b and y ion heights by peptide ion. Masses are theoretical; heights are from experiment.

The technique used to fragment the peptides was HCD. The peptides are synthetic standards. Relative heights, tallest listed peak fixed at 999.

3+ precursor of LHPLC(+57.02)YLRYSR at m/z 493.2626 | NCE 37
175.119 80 y1
251.150 340 b2
425.214 30 y3
429.235 10 y6++
509.250 50 y7++
565.792 70 y8++
614.319 999 y9++
857.463 10 y6
1017.493 20 y7

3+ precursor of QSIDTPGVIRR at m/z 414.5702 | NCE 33
175.119 310 y1
216.098 20 b2
222.656 10 y3++
300.701 50 y5++
331.220 30 y2
349.227 759 y6++
399.751 999 y7++
444.304 70 y3
457.264 609 y8++
513.806 230 y9++
534.296 20 b10++
543.373 20 y4
557.322 170 y10++
600.394 150 y5
697.447 120 y6
913.521 10 y8

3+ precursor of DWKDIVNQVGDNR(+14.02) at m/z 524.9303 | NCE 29
189.135 30 y1
287.651 10 y5++
302.114 60 b2
303.178 340 y2
379.198 10 b6++
418.204 40 y3
430.208 10 b3
436.219 100 b7++
475.226 999 y4
500.248 70 b8++
545.235 80 b4
574.294 350 y5
636.339 40 y11++
658.320 190 b5
702.353 70 y6
757.388 150 b6
816.396 60 y7
871.431 60 b7
999.489 90 b8

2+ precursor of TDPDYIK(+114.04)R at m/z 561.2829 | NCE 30
175.119 60 y1
217.082 110 b2
417.257 90 y2
453.246 999 y6++
510.759 20 y7++
530.341 110 y3
592.225 10 b5
693.404 170 y4
808.431 160 y5
905.484 310 y6

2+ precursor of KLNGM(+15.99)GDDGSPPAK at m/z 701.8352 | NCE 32
147.113 120 y1
218.150 30 y2
242.186 60 b2
315.203 260 y3
356.229 50 b3
412.255 999 y4
413.251 160 b4
452.695 10 b9++
496.211 20 b10++
499.287 40 y5
544.737 30 b11++
556.309 180 y6
560.286 20 b5
581.246 20 y12++
637.788 20 y13++
671.336 110 y7
732.334 50 b7
786.363 30 y8
843.384 140 y9
847.361 90 b8
904.383 20 b9
990.420 30 y10
991.415 330 b10
1047.441 90 y11
1088.468 20 b11
1161.484 150 y12
1256.558 50 b13
1274.568 80 y13

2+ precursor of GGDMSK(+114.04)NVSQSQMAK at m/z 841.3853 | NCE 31
147.113 140 y1
218.150 200 y2
230.077 240 b3
349.190 280 y3
361.118 50 b4
448.150 80 b5
477.249 80 y4
564.281 330 y5
617.814 130 y10++
661.330 200 y11++
690.288 180 b6
692.340 190 y6
726.850 110 y12++
779.372 999 y7
784.364 440 y13++
804.331 120 b7
812.875 80 y14++
878.440 380 y8
903.399 210 b8
992.483 729 y9
1118.490 50 b10
1234.621 180 y10
1321.653 210 y11

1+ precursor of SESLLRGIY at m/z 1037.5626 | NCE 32
217.082 90 b2
304.114 400 b3
417.198 230 b4
508.288 160 y4
530.282 140 b5
621.372 100 y5
686.383 859 b6
734.456 90 y6
743.405 160 b7
821.488 999 y7
856.489 320 b8

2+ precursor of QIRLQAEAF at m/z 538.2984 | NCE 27
166.086 959 y1
237.123 649 y2
242.150 50 b2
320.200 50 b5++
355.719 110 b6++
366.166 30 y3
398.251 50 b3
420.240 440 b7++
437.203 30 y4
455.759 170 b8++
511.335 50 b4
639.394 210 b5
710.431 270 b6
834.447 100 y7
839.473 999 b7
910.510 629 b8
947.531 20 y8

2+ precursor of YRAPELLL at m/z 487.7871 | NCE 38
132.102 190 y1
245.186 120 y2
309.156 20 b5++
320.172 60 b2
391.209 80 b3
617.304 999 b5
730.388 639 b6
843.472 100 b7

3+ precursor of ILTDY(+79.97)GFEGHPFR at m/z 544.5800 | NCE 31
175.119 200 y1
227.175 460 b2
278.653 20 y4++
307.164 30 y5++
322.187 40 y2
328.223 60 b3
419.240 999 y3
473.730 80 y8++
556.299 100 y4
595.245 400 y9++
613.320 360 y5
652.758 290 y10++
703.282 889 y11++
742.363 230 y6
759.824 150 y12++
889.432 80 y7
946.453 230 y8
1189.483 90 y9
1304.510 50 y10

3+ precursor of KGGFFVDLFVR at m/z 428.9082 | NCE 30
175.119 250 y1
211.132 30 y3++
243.145 30 b3
267.674 20 y4++
274.187 310 y2
376.192 60 b7++
390.214 300 b4
421.256 829 y3
534.340 549 y4
537.282 839 b5
636.350 110 b6
649.367 999 y5
748.435 70 y6
751.377 360 b7
864.461 30 b8